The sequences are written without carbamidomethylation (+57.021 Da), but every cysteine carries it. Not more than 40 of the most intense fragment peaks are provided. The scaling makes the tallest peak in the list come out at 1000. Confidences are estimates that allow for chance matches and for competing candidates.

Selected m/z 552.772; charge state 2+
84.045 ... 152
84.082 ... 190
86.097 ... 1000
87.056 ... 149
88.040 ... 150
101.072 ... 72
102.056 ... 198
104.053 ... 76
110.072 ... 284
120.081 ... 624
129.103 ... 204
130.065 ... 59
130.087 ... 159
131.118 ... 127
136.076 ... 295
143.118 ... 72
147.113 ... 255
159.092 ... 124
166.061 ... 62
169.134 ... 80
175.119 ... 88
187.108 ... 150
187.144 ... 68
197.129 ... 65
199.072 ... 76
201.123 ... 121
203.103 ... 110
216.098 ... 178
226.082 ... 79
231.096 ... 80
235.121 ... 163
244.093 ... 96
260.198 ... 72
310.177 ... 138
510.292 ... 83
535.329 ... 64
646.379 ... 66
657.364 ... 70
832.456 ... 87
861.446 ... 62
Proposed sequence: NEGFFSLYK
Probability correct: 0.99
Molecular formula: C53H73N11O15 | Theoretical neutral mass: 1103.5288 Da | Backbone bonds with an ion: 5 of 8 | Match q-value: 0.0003 | Residues whose order the peaks leave open: N1-E2, G3-F4, S6-L7
Peak identities:
147.113  y1
310.177  y2
510.292  y4
657.364  y5
861.446  y7
244.093  b2
129.103  y1-H2O
130.087  y1-NH3
226.082  b2-H2O
87.056  a1
216.098  a2
201.123  internal SL
84.045  imm. E-H2O
84.082  imm. K-NH3
86.097  imm. L/I
102.056  imm. E
120.081  imm. F
136.076  imm. Y

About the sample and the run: Peptides were produced with trypsin as the protease. Tandem mass spectra were obtained by HCD.